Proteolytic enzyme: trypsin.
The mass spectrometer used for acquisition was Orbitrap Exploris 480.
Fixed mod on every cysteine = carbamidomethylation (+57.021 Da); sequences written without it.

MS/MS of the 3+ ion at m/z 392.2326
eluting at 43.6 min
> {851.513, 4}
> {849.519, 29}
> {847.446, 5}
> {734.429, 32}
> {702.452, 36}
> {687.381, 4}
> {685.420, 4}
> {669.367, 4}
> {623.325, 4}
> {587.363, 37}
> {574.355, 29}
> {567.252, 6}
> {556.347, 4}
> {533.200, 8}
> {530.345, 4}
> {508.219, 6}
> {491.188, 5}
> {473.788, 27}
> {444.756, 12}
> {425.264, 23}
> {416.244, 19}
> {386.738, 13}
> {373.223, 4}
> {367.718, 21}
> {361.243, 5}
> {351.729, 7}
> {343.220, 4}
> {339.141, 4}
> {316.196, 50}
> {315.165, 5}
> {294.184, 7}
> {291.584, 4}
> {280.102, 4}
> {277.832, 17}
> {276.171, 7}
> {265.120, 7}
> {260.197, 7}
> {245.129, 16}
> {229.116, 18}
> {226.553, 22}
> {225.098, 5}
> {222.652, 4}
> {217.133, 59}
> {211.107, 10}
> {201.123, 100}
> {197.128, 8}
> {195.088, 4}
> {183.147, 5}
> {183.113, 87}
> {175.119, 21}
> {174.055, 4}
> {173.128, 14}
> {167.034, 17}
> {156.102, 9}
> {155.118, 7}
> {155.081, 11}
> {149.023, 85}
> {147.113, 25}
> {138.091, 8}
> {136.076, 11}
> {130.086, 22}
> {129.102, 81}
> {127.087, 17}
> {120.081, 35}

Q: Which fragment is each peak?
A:
mz,ion
201.123,a2
129.102,y1-H2O
316.196,y8^3+
702.452,y6
120.081,Imm-F
574.355,y5
849.519,y7
473.788,y8^2+
147.113,y1
425.264,y7^2+
130.086,y1-NH3
229.116,b2
211.107,b2-H2O
351.729,y6^2+
260.197,y2
361.243,y3
315.165,int(VNT)
685.420,y6-NH3
556.347,y5-H2O
687.381,int(PFKVNT)
343.220,y6-NH3^2+
373.223,int(PFK)

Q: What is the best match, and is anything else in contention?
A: EVPFKVNTLK
Estimated probability: 99%